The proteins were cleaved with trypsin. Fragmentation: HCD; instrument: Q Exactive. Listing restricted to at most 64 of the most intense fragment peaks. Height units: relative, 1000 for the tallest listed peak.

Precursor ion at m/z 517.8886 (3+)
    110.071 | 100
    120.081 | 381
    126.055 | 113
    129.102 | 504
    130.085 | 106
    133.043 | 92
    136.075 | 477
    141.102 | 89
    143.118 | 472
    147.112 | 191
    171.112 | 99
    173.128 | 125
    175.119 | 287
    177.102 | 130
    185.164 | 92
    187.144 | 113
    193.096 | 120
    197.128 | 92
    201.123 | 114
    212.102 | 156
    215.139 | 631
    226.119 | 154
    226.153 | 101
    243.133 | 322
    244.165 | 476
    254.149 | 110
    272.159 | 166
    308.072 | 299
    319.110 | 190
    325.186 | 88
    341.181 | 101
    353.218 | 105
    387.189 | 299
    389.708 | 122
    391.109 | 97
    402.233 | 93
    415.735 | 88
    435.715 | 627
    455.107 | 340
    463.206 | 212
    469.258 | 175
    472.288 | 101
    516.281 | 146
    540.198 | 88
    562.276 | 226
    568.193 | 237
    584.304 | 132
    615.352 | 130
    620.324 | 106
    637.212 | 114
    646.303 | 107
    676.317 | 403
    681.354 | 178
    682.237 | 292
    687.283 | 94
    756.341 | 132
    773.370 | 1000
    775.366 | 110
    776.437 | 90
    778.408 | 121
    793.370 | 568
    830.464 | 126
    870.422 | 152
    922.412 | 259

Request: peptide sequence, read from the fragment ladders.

The precursor ion (m/z 517.8886, charge 3+) has a neutral mass of 1550.644 Da.

Beginning at water plus a proton (19.018), read the y ions from the C-terminus:
y1 175.119: +156.101 = R
y3 463.206: +288.087 = perhaps C(+57.02) + Q (order unknown)
y4 562.276: +99.070 = V
y5 676.317: +114.041 = N
y6 773.370: +97.053 = P
y7 870.422: +97.052 = P
The whole peptide (MH+) lies 681.23 above the last y ion, matching an unread stretch

b ladder from the N-terminus, baseline proton = 1.007:
b2 308.072: +307.065 = perhaps C(+57.02) + M(+15.99) (order unknown)
b3 455.107: +147.035 = M(+15.99)
b4 568.193: +113.086 = L/I
b5 682.237: +114.044 = N

So far the sequence reads [307.065]M(+15.99)LNPPNV[288.087]R, with masses in place of the unread parts. Leu and Ile weigh the same, so both are written L.

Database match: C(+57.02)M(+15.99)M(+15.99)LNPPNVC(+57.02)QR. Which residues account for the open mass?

Gap 307.065 -> C(+57.02)M(+15.99) (307.066)
Gap 288.087 -> C(+57.02)Q (288.089)
Calculated mass 1550.646 Da; observed 1550.644 Da.

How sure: very high
Marked peaks:
| m/z | ion |
|---|---|
| 175.119 | y1 +R |
| 463.206 | y3 +C(+57.02)Q |
| 562.276 | y4 +V |
| 676.317 | y5 +N |
| 773.370 | y6 +P |
| 387.189 | y6^2 |
| 870.422 | y7 +P |
| 435.715 | y7^2 |
| 308.072 | b2 +C(+57.02)M(+15.99) |
| 455.107 | b3 +M(+15.99) |
| 568.193 | b4 +L |
| 682.237 | b5 +N |
| 756.341 | y6-NH3 |
| 391.109 | b3-CH4SO |
| 133.043 | a1 |
| 540.198 | a4 |
| 325.186 | internal LNP |